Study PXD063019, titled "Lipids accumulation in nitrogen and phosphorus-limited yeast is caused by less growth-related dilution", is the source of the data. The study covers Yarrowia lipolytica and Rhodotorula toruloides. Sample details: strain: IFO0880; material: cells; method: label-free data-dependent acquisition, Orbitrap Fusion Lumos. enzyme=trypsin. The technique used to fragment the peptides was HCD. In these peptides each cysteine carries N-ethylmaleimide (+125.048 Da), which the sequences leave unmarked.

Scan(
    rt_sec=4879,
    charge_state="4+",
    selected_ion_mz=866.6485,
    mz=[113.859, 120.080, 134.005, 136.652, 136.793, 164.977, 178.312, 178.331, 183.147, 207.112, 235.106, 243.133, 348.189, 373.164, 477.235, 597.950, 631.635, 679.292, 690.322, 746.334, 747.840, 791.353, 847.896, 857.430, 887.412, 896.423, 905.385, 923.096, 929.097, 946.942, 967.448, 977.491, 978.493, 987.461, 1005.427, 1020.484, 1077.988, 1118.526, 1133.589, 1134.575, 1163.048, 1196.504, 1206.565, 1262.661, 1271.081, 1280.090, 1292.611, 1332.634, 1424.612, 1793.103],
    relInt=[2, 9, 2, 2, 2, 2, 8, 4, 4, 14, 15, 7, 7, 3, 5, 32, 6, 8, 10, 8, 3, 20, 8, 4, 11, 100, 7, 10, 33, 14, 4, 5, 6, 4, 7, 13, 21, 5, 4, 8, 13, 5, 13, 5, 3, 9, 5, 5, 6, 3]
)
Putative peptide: SFLESDPEFSGLDFTPLSDSPAHHNGASWTSK 0.99
Modified residues: none
Monoisotopic mass: 3462.5640 Da
Precursor mass error: +0.2 ppm
Matched intensity: 81%
Assignments:
120.080,immonium F
207.112,a2
235.106,b2
243.133,int. LE
348.189,b3
477.235,b4
597.950,y17^3+
631.635,y18^3+
679.292,b6
690.322,y13^2+
747.840,y14^2+
791.353,y15^2+
847.896,y16^2+
887.412,y17-H2O^2+
896.423,y17^2+
905.385,b8
929.097,b26^3+
946.942,y18^2+
967.448,y27^3+
987.461,y9
1020.484,y19^2+
1077.988,y20^2+
1163.048,y22^2+
1196.504,b11
1206.565,y23^2+
1271.081,y24-H2O^2+
1280.090,y24^2+
1292.611,y12
1424.612,b13